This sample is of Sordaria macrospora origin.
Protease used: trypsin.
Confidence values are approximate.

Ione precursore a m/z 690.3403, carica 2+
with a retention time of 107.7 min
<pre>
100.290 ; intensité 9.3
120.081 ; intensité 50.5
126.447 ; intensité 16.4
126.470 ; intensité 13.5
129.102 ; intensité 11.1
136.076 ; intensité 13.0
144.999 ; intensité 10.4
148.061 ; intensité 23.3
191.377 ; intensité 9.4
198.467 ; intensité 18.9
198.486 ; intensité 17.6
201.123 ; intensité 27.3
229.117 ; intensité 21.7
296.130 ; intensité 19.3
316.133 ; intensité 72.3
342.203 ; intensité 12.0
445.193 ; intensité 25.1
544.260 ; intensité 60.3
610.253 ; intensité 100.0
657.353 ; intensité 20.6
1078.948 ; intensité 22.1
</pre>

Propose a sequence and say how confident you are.
#1 DLTDVIIPAM[+15.9949]FE: 0.98

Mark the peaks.
| m/z | ion |
|---|---|
| 148.061 | y1 |
| 610.253 | y5 |
| 229.117 | b2 |
| 445.193 | b4 |
| 544.260 | b5 |
| 657.353 | b6 |
| 201.123 | a2 |
| 316.133 | int PAM[+15.9949] |
| 120.081 | imm. F |

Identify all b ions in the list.
b2, b4, b5 and b6.

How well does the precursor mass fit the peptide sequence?
Error -2.2 ppm vs. calculated m/z 690.3418.

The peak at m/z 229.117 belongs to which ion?
m/z 229.117 represents b2, namely the first 2 residues (DL), charge 1+.

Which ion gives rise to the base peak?
m/z 610.253 is assigned as y5, that is, the last 5 residues (PAMFE), charge 1+.